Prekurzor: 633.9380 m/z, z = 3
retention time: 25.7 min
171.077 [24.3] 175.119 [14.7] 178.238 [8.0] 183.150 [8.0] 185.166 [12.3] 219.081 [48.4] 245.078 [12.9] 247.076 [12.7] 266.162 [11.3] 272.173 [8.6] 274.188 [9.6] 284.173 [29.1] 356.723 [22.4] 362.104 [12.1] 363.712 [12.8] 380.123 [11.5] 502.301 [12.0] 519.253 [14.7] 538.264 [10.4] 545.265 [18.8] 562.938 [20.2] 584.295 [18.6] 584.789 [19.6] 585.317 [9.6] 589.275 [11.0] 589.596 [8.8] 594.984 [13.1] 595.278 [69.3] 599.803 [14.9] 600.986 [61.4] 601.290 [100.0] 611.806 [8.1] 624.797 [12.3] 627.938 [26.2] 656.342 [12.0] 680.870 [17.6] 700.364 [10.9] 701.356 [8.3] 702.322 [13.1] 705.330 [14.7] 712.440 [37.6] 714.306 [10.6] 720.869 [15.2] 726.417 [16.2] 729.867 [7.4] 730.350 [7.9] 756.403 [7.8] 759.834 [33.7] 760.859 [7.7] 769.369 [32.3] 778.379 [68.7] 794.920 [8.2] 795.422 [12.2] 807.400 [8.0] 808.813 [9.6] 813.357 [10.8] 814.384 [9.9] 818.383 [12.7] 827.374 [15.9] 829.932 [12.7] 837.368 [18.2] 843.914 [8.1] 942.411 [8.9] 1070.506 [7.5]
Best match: DMDELKKEVS(ph)MDDHK
Est. probability: 99%
Lower-ranked matches: nothing close
Modifications: phosphorylation on S10 | Calculated monoisotopic mass: 1898.7791 Da | Matched intensity: 32% | Bonds covered: 4 of 14 | Taxon: Mus musculus | Measured neutral mass: 1898.792 Da | Residues whose order the peaks leave open: D1-M2, L5-D13, H14-K15
Assignments: 778.379 (y13-H3PO4^2); 219.081 (a2); 759.834 (b13-H3PO4^2); 284.173 (y2); 627.938 (prec-H2O^3); 827.374 (y13^2); 720.869 (y12-H3PO4^2); 599.803 (y10-H3PO4^2); 705.330 (y11^2); 702.322 (b12-H3PO4^2); 247.076 (b2); 362.104 (b3); 656.342 (y11-H3PO4^2); 266.162 (y2-H2O); 813.357 (y7-H3PO4); 714.306 (b6-H2O); 808.813 (b13^2); 942.411 (y8-H3PO4); 760.859 (y12-H2O^2)

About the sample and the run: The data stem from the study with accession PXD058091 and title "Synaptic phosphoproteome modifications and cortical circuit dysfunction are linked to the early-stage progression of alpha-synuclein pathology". The specimen is from Mus musculus. Conditions of this sample: strain: C57; material: sensorimotor cortex homogenate; treatment: alpha-synuclein preformed fibrils; time: 3 months post-injection; extract: phosphopeptide enrichment (PolyMAC). Peptides were generated by digestion with trypsin. The spectra come from Orbitrap Fusion Lumos, and fragmentation was by HCD.